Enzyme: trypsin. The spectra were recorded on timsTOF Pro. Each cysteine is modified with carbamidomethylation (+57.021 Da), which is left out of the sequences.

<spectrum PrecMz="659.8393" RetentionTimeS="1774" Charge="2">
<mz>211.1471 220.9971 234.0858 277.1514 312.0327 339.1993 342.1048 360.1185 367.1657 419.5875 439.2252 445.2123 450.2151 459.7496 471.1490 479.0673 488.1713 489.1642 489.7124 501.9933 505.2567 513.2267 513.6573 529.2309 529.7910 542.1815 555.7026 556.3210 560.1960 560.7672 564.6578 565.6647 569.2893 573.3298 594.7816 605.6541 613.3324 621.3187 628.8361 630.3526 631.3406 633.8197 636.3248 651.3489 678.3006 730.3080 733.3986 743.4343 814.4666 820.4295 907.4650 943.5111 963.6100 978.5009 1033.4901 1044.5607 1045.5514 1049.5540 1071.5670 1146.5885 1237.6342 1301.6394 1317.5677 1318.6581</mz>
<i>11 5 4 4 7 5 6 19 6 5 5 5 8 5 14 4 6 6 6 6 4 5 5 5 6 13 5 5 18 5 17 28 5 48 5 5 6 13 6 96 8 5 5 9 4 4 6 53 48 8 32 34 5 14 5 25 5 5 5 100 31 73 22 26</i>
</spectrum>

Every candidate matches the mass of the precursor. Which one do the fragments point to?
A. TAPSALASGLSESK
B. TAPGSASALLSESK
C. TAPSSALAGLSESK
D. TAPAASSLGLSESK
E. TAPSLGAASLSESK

Option D, TAPAASSLGLSESK.

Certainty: almost certain
Explained peaks: 450.2151 = y4 | 733.3986 = y7 | 820.4295 = y8 | 907.4650 = y9 | 978.5009 = y10 | 1146.5885 = y12
Probable co-eluting peptide: QM(+15.99)TEALGPSTIR, charge 2, m/z 660.33; its peaks: 573.3298 = y5 | 630.3526 = y6 | 743.4343 = y7 | 814.4666 = y8 | 943.5111 = y9 | 1044.5607 = y10